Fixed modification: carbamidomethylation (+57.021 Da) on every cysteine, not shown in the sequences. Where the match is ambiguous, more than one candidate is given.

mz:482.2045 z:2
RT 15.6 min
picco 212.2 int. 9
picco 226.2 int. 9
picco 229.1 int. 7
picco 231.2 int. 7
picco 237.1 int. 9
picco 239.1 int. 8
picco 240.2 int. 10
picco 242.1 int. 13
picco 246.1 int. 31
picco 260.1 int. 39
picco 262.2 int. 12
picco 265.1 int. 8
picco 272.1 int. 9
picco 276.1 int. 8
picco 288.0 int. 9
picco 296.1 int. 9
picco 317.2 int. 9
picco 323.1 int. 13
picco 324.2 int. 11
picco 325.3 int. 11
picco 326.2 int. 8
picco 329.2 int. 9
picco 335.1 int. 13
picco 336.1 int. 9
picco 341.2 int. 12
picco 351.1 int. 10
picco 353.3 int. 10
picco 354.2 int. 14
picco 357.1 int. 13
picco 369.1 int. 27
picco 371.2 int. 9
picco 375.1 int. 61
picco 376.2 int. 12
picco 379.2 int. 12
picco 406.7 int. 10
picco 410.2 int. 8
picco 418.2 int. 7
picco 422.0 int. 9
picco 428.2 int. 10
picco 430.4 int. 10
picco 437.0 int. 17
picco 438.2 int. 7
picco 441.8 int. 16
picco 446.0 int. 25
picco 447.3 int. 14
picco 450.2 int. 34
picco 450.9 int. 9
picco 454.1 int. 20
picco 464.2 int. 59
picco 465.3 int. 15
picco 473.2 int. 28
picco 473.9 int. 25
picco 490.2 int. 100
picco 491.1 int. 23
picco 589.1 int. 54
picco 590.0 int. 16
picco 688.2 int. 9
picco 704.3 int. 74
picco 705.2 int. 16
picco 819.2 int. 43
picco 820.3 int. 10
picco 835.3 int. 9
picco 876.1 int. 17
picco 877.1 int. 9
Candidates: {"SGDDVDEAR": "near certain"}
Molecular formula: C36H58N12O19 | Theoretical neutral mass: 962.3941 Da | Error: +0.3 ppm | Explained intensity: 45% | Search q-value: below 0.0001 | Protein: Transcription antiterminator LicT (licT, P39805) | Position in protein: 35-43 | Organism: Bacillus subtilis | Neutral mass: 962.394 Da | Order not shown by the fragments: D4-V5, D6-E7, A8-R9
Fragment ions:
y4: 490.2
y6: 704.3
y3 or b4: 375.1
y5 or b6: 589.1
y7: 819.2
b3: 260.1
y2: 246.1
y4 M+1: 491.1
y8: 876.1
y6 M+1: 705.2
b3-H2O: 242.1
y3-H2O or b4-H2O: 357.1
y7 M+1: 820.3
y8 M+1: 877.1
y7²⁺: 410.2
y2-NH3: 229.1

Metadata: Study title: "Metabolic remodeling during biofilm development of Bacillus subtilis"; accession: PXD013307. The sample derives from Bacillus subtilis subsp. subtilis NCIB 3610 = ATCC 6051 = DSM 10. Experimental condition: strain: NCIB 3610; material: pellicle biofilm cells; time: 28 h. Protease used: trypsin. The spectra were recorded with HCD fragmentation. Expect fragment mass errors of up to 0.5 m/z.